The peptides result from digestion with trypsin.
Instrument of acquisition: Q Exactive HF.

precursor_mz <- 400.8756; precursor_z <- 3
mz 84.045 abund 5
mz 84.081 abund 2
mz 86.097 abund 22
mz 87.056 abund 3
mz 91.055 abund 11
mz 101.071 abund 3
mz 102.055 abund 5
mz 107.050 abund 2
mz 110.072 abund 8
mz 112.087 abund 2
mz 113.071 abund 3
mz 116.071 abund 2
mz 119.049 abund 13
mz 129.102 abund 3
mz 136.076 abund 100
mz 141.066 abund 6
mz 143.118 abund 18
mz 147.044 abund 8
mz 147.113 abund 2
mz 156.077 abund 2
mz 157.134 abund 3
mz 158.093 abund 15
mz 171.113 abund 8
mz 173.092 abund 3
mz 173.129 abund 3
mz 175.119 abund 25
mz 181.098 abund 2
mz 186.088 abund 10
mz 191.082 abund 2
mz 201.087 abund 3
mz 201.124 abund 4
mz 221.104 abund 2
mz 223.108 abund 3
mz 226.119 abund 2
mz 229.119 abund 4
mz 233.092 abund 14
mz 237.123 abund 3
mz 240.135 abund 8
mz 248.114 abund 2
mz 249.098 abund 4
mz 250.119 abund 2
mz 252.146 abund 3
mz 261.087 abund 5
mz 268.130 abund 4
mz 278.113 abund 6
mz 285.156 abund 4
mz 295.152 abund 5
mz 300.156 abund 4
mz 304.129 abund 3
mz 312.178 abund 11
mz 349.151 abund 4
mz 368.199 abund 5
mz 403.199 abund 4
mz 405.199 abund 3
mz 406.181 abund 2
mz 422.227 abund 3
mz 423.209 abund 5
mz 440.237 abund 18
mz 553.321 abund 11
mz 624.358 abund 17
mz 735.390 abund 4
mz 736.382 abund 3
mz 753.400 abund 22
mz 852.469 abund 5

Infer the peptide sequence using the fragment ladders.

For the precursor at m/z 400.8756 in charge state 3+, the neutral mass is 1199.605 Da.

y ladder as read from the C-terminus, with water plus a proton (19.018) as the base:
y1 175.119: +156.101 = R
y2 312.178: +137.059 = H
y3 440.237: +128.059 = Q
y4 553.321: +113.084 = L/I
y5 624.358: +71.037 = A
y6 753.400: +129.042 = E
y7 852.469: +99.069 = V
Difference between MH+ and the last y ion: 348.14 = unidentified residues

Reading from the N-terminal end, the b series starts at a proton (1.007):
b2 278.113: +277.106 = maybe N + Y; order not shown
b3 349.151: +71.038 = A

From these steps alone: <277.106>AVEALQHR. Any L could be I.

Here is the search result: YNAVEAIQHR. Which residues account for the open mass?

Gap 277.106 -> YN (277.106)
Its calculated mass is 1199.605 Da, and the precursor gives 1199.605.

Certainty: 99%
Peak annotations: 84.045 = immonium E-H2O, 86.097 = immonium L/I, 87.056 = immonium N, 101.071 = immonium Q, 102.055 = immonium E, 110.072 = immonium H, 112.087 = immonium R-NH3, 136.076 = immonium Y, 143.118 = int AV-CO, 158.093 = y1-NH3, 171.113 = int AV, 173.092 = int EA-CO, 175.119 = y1, 186.088 = int NA, 201.087 = int EA, 201.124 = int VE-CO, 229.119 = int VE, 250.119 = a2, 261.087 = b2-NH3, 278.113 = b2, 285.156 = int NAV, 295.152 = y2-NH3, 300.156 = int AVE, 312.178 = y2, 349.151 = b3, 368.199 = y6-H2O++, 422.227 = y3-H2O, 423.209 = y3-NH3, 440.237 = y3, 553.321 = y4, 624.358 = y5, 735.390 = y6-H2O, 753.400 = y6, 852.469 = y7